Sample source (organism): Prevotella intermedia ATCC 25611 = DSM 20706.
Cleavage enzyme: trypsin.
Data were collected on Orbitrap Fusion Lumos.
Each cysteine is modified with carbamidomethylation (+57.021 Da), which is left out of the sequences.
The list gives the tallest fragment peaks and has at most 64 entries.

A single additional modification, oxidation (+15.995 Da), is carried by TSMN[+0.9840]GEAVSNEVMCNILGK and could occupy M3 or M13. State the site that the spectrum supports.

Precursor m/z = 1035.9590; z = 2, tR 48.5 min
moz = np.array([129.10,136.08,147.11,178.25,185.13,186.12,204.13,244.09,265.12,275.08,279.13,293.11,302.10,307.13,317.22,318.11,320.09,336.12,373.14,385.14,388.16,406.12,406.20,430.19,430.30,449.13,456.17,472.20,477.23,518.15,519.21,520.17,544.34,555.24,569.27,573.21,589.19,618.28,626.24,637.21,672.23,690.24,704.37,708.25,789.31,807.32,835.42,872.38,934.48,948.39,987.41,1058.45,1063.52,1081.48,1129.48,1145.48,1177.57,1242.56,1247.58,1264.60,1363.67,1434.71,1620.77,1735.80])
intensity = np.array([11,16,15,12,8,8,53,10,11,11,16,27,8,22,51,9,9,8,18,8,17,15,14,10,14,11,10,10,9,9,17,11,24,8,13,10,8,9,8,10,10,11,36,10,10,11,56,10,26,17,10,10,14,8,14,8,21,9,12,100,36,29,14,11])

The modification resides on M3; written in full, TSM[+15.9949]N[+0.9840]GEAVSNEVMCNILGK. The evidence from y7 at 835.42, y11 at 1264.60 and y12 at 1363.67 fits M3 and not M13.

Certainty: very strong
Annotated peaks:
y1	147.11
y2	204.13
y3	317.22
y4	430.30
y5	544.34
y6	704.37
y7	835.42
y8	934.48
y9	1063.52
y10	1177.57
y11	1264.60
y12	1363.67
y13	1434.71
y15	1620.77
y16	1735.80
b3	336.12
b6	637.21
b7	708.25
b8	807.32
y1-H2O	129.10
y2-H2O	186.12
y11-NH3	1247.58
b3-H2O	318.11
b6-CH4SO	573.21
b7-H2O	690.24
b8-H2O	789.31
internal-NE	244.09
internal-CN	275.08
internal-N[+0.9840]GE	302.10
internal-M[+15.9949]N[+0.9840]G	320.09
internal-N[+0.9840]GEA	373.14
internal-CNI	388.16
internal-MCN	406.12
internal-VSNE	430.19
internal-M[+15.9949]N[+0.9840]GE	449.13
internal-MCNI	519.21